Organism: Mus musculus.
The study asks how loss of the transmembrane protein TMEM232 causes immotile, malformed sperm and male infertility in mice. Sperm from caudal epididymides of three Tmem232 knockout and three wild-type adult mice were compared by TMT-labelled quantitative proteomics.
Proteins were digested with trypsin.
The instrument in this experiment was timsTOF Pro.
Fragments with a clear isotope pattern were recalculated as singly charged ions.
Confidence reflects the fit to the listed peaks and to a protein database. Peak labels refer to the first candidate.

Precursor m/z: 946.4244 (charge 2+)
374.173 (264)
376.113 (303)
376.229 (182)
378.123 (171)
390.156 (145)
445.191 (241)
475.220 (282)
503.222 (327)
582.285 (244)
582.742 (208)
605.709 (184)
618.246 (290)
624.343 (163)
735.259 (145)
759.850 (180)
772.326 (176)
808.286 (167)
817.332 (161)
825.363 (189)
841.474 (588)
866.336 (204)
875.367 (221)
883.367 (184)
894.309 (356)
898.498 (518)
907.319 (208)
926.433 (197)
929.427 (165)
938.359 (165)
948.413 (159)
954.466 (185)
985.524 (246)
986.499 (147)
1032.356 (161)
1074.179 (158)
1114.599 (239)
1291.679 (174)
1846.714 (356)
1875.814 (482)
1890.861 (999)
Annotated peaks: y7+ at 841.47, y8+ at 898.50, y9+ at 985.52, y13++ at 759.85, y14++ at 825.36, b3+ at 374.17, b4+ at 503.22, b5+ at 618.25, b7+ at 907.32, a4+ at 475.22, int PQLQD at 582.29
Match: IEMEDC[+57.0215]ESGPQLQDLK (high, 90%)
Mods: carbamidomethylation on C6
Chemical formula: C77H126N20O31S2
Monoisotopic mass: 1890.8339 Da
Error: +0.2 ppm
Intensity explained: 33%
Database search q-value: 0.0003
Source protein: SPATA31 subfamily H member 1 (Spata31h1, A0A1W2P6U8)
Residues: 2199-2214
Organism: Mus musculus
Precursor neutral mass: 1890.834 Da
Order not fixed by the main ion series: I1-E2, C6-E7, P10-K16